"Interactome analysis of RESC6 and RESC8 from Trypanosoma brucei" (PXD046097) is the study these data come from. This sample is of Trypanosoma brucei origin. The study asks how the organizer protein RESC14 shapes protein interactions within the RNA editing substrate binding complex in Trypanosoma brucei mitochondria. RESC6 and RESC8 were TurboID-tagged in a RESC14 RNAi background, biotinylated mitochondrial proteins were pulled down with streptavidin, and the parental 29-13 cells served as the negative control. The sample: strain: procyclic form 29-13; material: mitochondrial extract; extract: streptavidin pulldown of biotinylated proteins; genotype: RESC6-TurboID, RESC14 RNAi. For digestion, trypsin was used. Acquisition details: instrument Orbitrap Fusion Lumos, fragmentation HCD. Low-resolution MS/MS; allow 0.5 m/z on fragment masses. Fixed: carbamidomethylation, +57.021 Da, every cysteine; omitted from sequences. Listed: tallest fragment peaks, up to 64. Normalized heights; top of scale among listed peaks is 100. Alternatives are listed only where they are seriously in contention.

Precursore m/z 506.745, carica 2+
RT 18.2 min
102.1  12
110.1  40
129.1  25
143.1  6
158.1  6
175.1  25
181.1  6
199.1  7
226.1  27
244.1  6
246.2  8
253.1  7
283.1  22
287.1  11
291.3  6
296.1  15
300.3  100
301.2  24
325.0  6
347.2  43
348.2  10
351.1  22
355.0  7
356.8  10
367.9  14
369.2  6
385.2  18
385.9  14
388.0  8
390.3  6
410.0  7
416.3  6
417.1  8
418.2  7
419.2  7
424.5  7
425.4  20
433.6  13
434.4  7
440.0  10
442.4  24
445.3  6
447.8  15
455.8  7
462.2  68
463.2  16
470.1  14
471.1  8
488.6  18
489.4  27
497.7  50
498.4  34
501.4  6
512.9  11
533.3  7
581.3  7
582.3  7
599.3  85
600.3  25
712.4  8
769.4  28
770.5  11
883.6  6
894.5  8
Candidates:
- ENGLHDTAR (confidence 0.99)
Modified residues: none | Calculated mass: 1011.4734 Da | Protein's organism: Trypanosoma brucei | Neutral mass: 1011.475 Da
Fragment assignments: 102.1 -> a1, 110.1 -> H immonium, 158.1 -> y1-NH3, 175.1 -> y1, 226.1 -> b2-H2O, 244.1 -> b2, 246.2 -> y2, 283.1 -> b3-H2O, 300.3 -> y5 2+, 301.2 -> b3, 347.2 -> y3, 356.8 -> y6 2+, 385.2 -> y7 2+, 442.4 -> y8 2+, 445.3 -> y4-NH3, 462.2 -> y4, 463.2 -> y4 iso1, 497.7 -> precursor-H2O 2+, 533.3 -> b5-H2O, 581.3 -> y5-H2O, 582.3 -> y5-NH3, 599.3 -> y5, 600.3 -> y5 iso1, 712.4 -> y6, 769.4 -> y7, 770.5 -> y7 iso1, 883.6 -> y8